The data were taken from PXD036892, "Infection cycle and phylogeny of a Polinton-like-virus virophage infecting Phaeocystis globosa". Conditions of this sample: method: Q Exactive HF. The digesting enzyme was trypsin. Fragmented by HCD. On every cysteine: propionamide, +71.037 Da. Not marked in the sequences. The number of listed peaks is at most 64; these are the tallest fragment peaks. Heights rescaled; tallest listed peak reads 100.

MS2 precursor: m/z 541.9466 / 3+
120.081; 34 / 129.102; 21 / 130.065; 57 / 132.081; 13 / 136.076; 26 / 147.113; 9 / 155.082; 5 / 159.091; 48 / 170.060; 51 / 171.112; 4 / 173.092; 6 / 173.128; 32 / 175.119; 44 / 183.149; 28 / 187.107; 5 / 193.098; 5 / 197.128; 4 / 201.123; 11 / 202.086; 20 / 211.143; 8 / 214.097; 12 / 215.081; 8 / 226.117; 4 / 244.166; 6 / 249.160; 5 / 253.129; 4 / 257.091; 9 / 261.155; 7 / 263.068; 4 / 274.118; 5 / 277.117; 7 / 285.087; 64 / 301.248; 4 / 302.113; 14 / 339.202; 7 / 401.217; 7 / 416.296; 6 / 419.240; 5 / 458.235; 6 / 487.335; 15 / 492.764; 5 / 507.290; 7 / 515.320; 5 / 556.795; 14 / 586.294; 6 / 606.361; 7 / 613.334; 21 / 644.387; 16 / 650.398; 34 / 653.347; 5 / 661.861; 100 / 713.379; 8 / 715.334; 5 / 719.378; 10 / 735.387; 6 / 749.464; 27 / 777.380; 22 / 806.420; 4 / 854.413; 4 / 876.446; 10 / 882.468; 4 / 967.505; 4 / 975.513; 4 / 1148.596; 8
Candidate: WDPLQIREQGPER [0.99]
Elemental formula: C71H110N22O22
Error: +0.9 ppm
Matched intensity: 32%
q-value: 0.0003
Residues whose order the peaks leave open: I6-R7, P11-E12
Ions assigned:
120.081; 34 (unassigned) / 129.102; 21 (unassigned) / 130.065; 57 (unassigned) / 132.081; 13 (unassigned) / 136.076; 26 (unassigned) / 147.113; 9 (unassigned) / 155.082; 5 (unassigned) / 159.091; 48 (immonium W) / 170.060; 51 (unassigned) / 171.112; 4 (unassigned) / 173.092; 6 (unassigned) / 173.128; 32 (unassigned) / 175.119; 44 (y1) / 183.149; 28 (unassigned) / 187.107; 5 (unassigned) / 193.098; 5 (unassigned) / 197.128; 4 (unassigned) / 201.123; 11 (unassigned) / 202.086; 20 (unassigned) / 211.143; 8 (unassigned) / 214.097; 12 (unassigned) / 215.081; 8 (unassigned) / 226.117; 4 (unassigned) / 244.166; 6 (unassigned) / 249.160; 5 (unassigned) / 253.129; 4 (unassigned) / 257.091; 9 (unassigned) / 261.155; 7 (unassigned) / 263.068; 4 (unassigned) / 274.118; 5 (a2) / 277.117; 7 (unassigned) / 285.087; 64 (unassigned) / 301.248; 4 (unassigned) / 302.113; 14 (b2) / 339.202; 7 (int. PLQ) / 401.217; 7 (y3) / 416.296; 6 (unassigned) / 419.240; 5 (unassigned) / 458.235; 6 (y4) / 487.335; 15 (unassigned) / 492.764; 5 (y8++) / 507.290; 7 (unassigned) / 515.320; 5 (unassigned) / 556.795; 14 (y9++) / 586.294; 6 (y5) / 606.361; 7 (unassigned) / 613.334; 21 (y10++) / 644.387; 16 (unassigned) / 650.398; 34 (unassigned) / 653.347; 5 (y11-NH3++) / 661.861; 100 (y11++) / 713.379; 8 (unassigned) / 715.334; 5 (y6) / 719.378; 10 (y12++) / 735.387; 6 (b6-H2O) / 749.464; 27 (unassigned) / 777.380; 22 (unassigned) / 806.420; 4 (unassigned) / 854.413; 4 (y7-NH3) / 876.446; 10 (unassigned) / 882.468; 4 (unassigned) / 967.505; 4 (unassigned) / 975.513; 4 (unassigned) / 1148.596; 8 (unassigned)